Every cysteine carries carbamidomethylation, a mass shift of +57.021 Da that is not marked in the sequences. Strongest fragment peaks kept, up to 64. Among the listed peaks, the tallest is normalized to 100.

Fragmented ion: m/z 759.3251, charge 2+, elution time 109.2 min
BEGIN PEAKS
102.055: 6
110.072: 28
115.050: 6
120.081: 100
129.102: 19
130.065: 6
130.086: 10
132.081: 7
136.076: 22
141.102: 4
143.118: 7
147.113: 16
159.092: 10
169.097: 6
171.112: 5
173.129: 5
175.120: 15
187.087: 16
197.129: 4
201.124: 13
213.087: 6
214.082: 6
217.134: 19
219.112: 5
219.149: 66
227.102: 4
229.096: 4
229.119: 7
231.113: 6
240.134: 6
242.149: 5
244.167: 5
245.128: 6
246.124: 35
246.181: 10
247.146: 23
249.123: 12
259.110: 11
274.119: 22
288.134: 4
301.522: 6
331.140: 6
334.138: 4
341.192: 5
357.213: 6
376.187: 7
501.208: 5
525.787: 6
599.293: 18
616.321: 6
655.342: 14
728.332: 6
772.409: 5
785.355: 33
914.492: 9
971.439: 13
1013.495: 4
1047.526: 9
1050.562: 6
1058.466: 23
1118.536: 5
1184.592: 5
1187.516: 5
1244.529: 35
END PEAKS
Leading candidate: SWGESWGEGGYFR, probability 99%
PTMs: none; Elemental formula: C70H88N18O21; Theoretical neutral mass: 1516.6371 Da; Mass error: -1.0 ppm; Cleavages seen: 8 of 12; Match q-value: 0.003; Cleavage: one end was not made by the enzyme; Order not shown by the fragments: S1-W2, G9-F12
Peak assignments:
BEGIN PEAKS
102.055: 6 <immonium E>
110.072: 28 <?>
115.050: 6 <int GG>
120.081: 100 <immonium F>
129.102: 19 <?>
130.065: 6 <?>
130.086: 10 <?>
132.081: 7 <?>
136.076: 22 <immonium Y>
141.102: 4 <?>
143.118: 7 <?>
147.113: 16 <?>
159.092: 10 <immonium W>
169.097: 6 <?>
171.112: 5 <?>
173.129: 5 <?>
175.120: 15 <y1>
187.087: 16 <?>
197.129: 4 <?>
201.124: 13 <?>
213.087: 6 <?>
214.082: 6 <?>
217.134: 19 <?>
219.112: 5 <?>
219.149: 66 <?>
227.102: 4 <?>
229.096: 4 <?>
229.119: 7 <?>
231.113: 6 <?>
240.134: 6 <?>
242.149: 5 <?>
244.167: 5 <?>
245.128: 6 <?>
246.124: 35 <a2>
246.181: 10 <?>
247.146: 23 <?>
249.123: 12 <?>
259.110: 11 <?>
274.119: 22 <b2>
288.134: 4 <?>
301.522: 6 <?>
331.140: 6 <b3>
334.138: 4 <?>
341.192: 5 <?>
357.213: 6 <?>
376.187: 7 <?>
501.208: 5 <?>
525.787: 6 <?>
599.293: 18 <y5>
616.321: 6 <?>
655.342: 14 <?>
728.332: 6 <y6>
772.409: 5 <?>
785.355: 33 <y7>
914.492: 9 <?>
971.439: 13 <y8>
1013.495: 4 <?>
1047.526: 9 <?>
1050.562: 6 <?>
1058.466: 23 <y9>
1118.536: 5 <?>
1184.592: 5 <?>
1187.516: 5 <y10>
1244.529: 35 <y11>
END PEAKS

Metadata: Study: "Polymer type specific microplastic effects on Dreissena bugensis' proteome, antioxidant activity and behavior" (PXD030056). Sample species: Dreissena rostriformis bugensis. Experimental condition: material: digestive gland. Proteolysis: trypsin. Tandem mass spectra were obtained on Q Exactive HF-X.